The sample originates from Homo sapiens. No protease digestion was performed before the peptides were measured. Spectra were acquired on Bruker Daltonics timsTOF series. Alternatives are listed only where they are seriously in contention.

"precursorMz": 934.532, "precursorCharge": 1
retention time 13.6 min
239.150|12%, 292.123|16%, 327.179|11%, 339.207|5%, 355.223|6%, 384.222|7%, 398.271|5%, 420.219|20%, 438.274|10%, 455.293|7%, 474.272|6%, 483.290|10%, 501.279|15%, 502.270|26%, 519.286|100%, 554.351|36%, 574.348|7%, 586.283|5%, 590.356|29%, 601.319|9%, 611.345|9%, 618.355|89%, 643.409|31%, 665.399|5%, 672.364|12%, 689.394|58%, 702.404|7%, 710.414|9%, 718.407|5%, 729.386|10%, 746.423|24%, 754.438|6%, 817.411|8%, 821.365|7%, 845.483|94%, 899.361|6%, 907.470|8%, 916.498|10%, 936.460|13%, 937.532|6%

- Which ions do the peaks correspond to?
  {"b4": 519.29, "b8": 845.48, "b5": 618.36, "b6": 689.39, "y7": 643.41, "a5": 590.36, "b4-17": 502.27, "b7": 746.42, "b3": 420.22, "b2": 292.12, "b4-18": 501.28, "b6-17": 672.36, "b7-17": 729.39, "b5-17": 601.32, "internal QKVV": 455.29, "y8-17": 754.44, "internal KVVA": 398.27}

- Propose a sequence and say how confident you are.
  YQKVVAGVA
Probability correct: 0.99

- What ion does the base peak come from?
  The peak at m/z 519.286 is b4: the first 4 residues (YQKV), charge 1+.

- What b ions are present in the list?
  b2, b3, b4, b5, b6, b7 and b8.

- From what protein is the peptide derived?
  Hemoglobin subunit delta (HBD, P02042), residues 131 to 139; it is shared, with other genes numbering 1.

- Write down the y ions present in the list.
  y7.